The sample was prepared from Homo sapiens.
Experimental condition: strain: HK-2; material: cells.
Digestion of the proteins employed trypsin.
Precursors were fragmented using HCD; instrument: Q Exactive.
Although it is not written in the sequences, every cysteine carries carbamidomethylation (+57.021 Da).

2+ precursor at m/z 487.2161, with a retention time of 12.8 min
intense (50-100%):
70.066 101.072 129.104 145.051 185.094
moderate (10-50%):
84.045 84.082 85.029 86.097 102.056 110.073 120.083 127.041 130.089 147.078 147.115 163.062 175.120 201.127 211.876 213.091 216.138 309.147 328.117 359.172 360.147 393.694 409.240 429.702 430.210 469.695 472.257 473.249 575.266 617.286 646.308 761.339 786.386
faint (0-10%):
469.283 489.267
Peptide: DPDASKPED, confident
Modified residues: none; Molecular formula: C39H60N10O19; Theoretical neutral mass: 972.4036 Da; Bonds covered: 5 of 8; Protein: Calreticulin (CALR, P27797); Residues: 210-218; Peptide ends: one end was not made by the enzyme; Residues the ladder does not order: S5-K6, P7-D9
Matched peaks: y3 (360.147), y5 (575.266), y6 (646.308), y7 (761.339), y8++ (429.702), b2 (213.091), b3 (328.117), a2 (185.094), imm(P) (70.066), imm(E-H2O) (84.045), imm(K-NH3) (84.082), imm(E) (102.056)